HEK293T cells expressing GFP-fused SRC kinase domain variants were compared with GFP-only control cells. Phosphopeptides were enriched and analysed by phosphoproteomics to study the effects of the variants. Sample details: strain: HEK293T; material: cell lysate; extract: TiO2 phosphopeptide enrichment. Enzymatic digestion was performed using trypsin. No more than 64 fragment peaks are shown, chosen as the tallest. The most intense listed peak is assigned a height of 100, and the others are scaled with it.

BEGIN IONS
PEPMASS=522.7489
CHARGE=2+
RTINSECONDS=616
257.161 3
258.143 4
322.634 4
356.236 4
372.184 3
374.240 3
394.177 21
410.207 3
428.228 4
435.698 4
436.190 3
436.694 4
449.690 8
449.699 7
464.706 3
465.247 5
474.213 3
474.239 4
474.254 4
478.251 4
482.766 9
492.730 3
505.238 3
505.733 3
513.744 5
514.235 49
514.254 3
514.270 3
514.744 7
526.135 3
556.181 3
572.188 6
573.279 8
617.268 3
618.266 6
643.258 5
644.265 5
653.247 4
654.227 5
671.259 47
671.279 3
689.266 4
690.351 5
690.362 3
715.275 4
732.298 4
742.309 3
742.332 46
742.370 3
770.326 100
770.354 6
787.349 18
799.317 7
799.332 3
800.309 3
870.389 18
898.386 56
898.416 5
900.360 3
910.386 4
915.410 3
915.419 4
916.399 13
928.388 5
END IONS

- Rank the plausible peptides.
  - VGRDY(+79.97)VQK [confident]

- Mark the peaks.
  {"y2-H2O": 257.161, "y2-NH3": 258.143, "y3": 374.240, "b4-H2O": 410.207, "b4": 428.228, "y6-H2O^2": 435.698, "y6-NH3^2": 436.190, "b7^2": 449.690, "y7-NH3^2": 464.706, "precursor-H2O^2": 513.744, "precursor-NH3^2": 514.235, "int. GRDY(+79.97)": 572.188, "y4": 617.268, "a5": 643.258, "b5-H2O": 653.247, "b5-NH3": 654.227, "b5": 671.259, "y5-NH3": 715.275, "y5": 732.298, "a6": 742.332, "b6": 770.326, "y6-H2O": 870.389, "b7": 898.386, "y7-NH3": 928.388}

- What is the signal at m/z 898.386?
  The signal at m/z 898.386 is annotated b7: the first 7 residues (VGRDYVQ), charge 1+.